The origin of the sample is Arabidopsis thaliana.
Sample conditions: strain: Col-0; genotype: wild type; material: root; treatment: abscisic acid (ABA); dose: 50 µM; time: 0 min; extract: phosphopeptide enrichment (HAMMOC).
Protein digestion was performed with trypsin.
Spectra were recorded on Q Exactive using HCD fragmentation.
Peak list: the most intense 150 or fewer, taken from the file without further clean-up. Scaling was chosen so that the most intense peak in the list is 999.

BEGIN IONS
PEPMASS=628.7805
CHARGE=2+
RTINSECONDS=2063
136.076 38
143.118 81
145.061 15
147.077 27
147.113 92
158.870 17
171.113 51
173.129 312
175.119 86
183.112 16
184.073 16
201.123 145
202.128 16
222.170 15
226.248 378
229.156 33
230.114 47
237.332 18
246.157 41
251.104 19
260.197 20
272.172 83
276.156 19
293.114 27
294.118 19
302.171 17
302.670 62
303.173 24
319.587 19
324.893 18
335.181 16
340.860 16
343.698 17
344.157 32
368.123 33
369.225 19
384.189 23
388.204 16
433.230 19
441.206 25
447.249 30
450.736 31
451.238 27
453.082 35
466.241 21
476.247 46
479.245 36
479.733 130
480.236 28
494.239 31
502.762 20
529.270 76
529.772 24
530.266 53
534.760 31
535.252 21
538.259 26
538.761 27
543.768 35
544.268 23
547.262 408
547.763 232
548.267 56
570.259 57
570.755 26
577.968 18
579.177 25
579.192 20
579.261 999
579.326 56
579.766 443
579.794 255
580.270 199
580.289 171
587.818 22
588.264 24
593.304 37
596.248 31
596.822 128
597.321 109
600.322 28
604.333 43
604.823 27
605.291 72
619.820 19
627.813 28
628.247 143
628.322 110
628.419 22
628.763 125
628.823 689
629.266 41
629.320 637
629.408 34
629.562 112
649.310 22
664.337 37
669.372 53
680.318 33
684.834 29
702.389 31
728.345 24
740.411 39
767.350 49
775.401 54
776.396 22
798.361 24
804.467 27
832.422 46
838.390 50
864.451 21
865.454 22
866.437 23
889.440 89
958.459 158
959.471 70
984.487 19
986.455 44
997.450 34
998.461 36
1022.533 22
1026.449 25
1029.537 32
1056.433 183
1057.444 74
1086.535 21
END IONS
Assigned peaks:
- a(2), 173.129
- precursor-H3PO4++, 579.794
- y(10), 1056.433
- y(10)-H3PO4, 958.459
- b(2), 201.123
- y(10)-H3PO4++, 479.733
- y(9), 889.440
- y(1), 175.119
- y(11)-H3PO4++, 529.270
- y(10) isotope, 1057.444
- y(5), 605.291
- y(10)-H3PO4 isotope, 959.471
- y(7), 775.401
- y(8), 832.422
- y(4), 476.247
- y(2), 246.157
- b(3), 368.123
- y(10)-H3PO4++ isotope, 480.236
- b(6)-H3PO4, 441.206
- y(5)-NH3, 588.264
- y(11)-H3PO4++ isotope, 529.772
- b(5)-H3PO4, 384.189
- b(2) isotope, 202.128
- y(7)++, 388.204
- b(2)-H2O, 183.112
Possible sequences: {"TVS(ph)GGGIETEAR": 0.99}
Modified residues: phosphorylation on S3
Monoisotopic mass: 1255.5446 Da
Precursor mass error: +1.5 ppm
Bond coverage: 8 of 11
Stretches of unproven order: T1-V2, G6-I7, T9-E10